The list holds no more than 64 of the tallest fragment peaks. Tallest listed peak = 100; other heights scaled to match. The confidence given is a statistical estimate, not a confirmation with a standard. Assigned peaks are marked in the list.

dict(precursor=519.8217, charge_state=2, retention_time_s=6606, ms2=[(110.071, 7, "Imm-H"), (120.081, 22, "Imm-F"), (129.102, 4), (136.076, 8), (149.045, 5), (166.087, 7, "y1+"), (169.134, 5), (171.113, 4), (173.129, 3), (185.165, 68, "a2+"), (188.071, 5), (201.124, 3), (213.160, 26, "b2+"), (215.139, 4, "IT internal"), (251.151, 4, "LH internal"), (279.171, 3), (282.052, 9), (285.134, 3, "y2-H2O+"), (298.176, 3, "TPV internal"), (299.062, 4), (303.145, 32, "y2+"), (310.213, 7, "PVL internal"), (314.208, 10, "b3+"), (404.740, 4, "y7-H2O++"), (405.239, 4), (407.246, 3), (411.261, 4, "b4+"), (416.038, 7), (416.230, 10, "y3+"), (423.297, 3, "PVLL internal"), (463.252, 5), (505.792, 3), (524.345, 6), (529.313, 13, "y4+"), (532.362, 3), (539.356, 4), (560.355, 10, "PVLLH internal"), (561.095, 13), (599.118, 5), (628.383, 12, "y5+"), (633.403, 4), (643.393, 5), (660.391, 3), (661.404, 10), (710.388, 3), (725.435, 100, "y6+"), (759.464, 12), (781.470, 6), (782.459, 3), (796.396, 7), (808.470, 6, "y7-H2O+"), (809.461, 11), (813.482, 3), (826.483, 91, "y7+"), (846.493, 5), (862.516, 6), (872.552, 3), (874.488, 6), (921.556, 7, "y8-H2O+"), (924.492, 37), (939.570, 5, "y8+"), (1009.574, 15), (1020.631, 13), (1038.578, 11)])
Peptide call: VITPVLLHF (confidence 0.99)
Modified residues: none; Elemental formula: C52H83N11O11; Calculated mass: 1037.6274 Da; Precursor error: +1.4 ppm; Intensity explained: 63%; Bonds covered: 8 of 8; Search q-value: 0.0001; Source protein: Transmembrane protein 70, mitochondrial (TMEM70, Q9BUB7); Order not fixed by the main ion series: none

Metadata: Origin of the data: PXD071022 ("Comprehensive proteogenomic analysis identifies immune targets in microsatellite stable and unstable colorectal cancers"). The sample under study is from Homo sapiens. Experimental condition: material: primary tumor tissue (colon); clinical group: colorectal adenocarcinoma; extract: HLA class I peptides (W6/32 immunoprecipitation). Which protease was used? None; the peptides were measured undigested. The instrument in this experiment was Orbitrap Ascend.